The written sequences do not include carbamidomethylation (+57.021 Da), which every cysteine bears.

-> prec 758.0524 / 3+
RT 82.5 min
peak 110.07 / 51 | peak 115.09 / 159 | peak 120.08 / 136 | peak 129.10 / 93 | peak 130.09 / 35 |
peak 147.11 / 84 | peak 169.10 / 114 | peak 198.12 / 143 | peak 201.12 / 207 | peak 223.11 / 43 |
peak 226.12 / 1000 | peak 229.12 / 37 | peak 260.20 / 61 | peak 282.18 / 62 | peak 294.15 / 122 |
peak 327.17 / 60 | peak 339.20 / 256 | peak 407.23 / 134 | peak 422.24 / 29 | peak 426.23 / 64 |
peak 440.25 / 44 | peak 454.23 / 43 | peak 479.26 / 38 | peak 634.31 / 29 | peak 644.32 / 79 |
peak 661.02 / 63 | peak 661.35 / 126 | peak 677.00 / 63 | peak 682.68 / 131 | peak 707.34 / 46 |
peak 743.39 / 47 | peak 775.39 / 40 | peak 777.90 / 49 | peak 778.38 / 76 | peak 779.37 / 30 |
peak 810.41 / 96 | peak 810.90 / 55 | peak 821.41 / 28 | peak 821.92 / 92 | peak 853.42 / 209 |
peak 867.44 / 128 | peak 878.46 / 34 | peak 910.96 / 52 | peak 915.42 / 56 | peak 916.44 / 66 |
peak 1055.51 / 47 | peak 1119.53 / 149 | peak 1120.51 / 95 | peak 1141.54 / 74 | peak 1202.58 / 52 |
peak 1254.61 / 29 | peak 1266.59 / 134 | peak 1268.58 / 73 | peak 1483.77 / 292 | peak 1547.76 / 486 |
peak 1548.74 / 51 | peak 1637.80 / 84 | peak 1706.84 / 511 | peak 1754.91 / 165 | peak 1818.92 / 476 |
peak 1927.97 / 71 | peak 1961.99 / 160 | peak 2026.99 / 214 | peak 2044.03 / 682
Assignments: Imm-H (110.07); Imm-F (120.08); y1-H2O (129.10); y1-NH3 (130.09); y1 (147.11); int. AP (169.10); int. PQ-CO (198.12); a2 (201.12); int. PQ (226.12); b2 (229.12); int. PAI (282.18); y2 (294.15); int. SAPA (327.17); int. LPQ (339.20); y3 (407.23); a4 (426.23); b4 (454.23); y6 (707.34); y7 (778.38); y16++ (853.42); b17-NH3++ (867.44); y8 (915.42); y10 (1119.53); y11 (1266.59); y14-CH4SO (1483.77); y14 (1547.76); y17-CH4SO (1754.91); y17 (1818.92); b19-NH3 (1961.99); y19-NH3 (2026.99); y19 (2044.03)
Sequence: DLPQISAPAIFGFHANADIM[+15.9949]K (0.99)
Chemical formula: C103H158N26O30S; Precursor mass error: -0.2 ppm; Explained intensity: 70%; Backbone bonds with an ion: 12 of 20; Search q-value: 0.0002; Taxon: Drosophila melanogaster; Neutral mass: 2271.135 Da

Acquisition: The sample originates from Drosophila melanogaster. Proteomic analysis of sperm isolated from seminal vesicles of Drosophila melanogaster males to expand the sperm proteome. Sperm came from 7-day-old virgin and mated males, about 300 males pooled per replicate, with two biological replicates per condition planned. Conditions of this sample: strain: w1118; material: sperm from seminal vesicles; time: 7 days old; medium: cornmeal medium. The enzyme used for digestion was trypsin. Acquisition instrument: Q Exactive.